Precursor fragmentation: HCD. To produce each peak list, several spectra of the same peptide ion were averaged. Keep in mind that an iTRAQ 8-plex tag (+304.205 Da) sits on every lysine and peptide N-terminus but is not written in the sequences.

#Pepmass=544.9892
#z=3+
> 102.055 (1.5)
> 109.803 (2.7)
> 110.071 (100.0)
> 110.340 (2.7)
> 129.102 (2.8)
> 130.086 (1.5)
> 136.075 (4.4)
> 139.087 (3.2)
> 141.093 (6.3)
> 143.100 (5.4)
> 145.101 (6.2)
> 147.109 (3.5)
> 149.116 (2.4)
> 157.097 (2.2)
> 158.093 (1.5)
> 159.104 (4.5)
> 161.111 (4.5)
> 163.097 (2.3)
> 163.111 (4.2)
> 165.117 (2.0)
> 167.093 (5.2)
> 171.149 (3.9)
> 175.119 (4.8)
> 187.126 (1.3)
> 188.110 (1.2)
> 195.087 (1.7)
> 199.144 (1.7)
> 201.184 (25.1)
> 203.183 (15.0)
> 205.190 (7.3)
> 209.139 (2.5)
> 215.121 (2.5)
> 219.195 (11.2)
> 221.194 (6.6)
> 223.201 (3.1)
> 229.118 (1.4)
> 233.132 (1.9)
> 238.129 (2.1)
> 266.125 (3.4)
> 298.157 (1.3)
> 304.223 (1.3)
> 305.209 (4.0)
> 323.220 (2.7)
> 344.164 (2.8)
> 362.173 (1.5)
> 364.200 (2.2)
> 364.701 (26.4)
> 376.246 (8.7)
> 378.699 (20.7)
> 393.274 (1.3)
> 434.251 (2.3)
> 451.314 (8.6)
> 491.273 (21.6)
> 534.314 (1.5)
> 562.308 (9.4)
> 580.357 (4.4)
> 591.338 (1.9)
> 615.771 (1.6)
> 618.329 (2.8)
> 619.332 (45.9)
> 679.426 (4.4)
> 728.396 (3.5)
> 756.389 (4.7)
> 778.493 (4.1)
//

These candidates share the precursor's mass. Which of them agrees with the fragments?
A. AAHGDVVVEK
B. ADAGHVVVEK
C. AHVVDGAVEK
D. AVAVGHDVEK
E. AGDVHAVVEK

B, i.e. ADAGHVVVEK. How many b and y ions match? 7 for A, 10 for B, 4 for C, 4 for D and 5 for E.

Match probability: 99%
Matched peaks:
- immonium H, 110.071
- b4, 619.332
- b2, 491.273
- b5++, 378.699
- b3, 562.308
- b1, 376.246
- y1, 451.314
- int(GH-CO), 167.093
- b5, 756.389
- y3, 679.426
- y2, 580.357
- y4, 778.493
- cleaved tag, 305.209
- int(VV-CO), 171.149
- a5, 728.396
- int(AGH), 266.125
- a4, 591.338
- int(VV), 199.144
- int(GH), 195.087
- immonium E, 102.055
- a3, 534.314
- int(VE), 229.118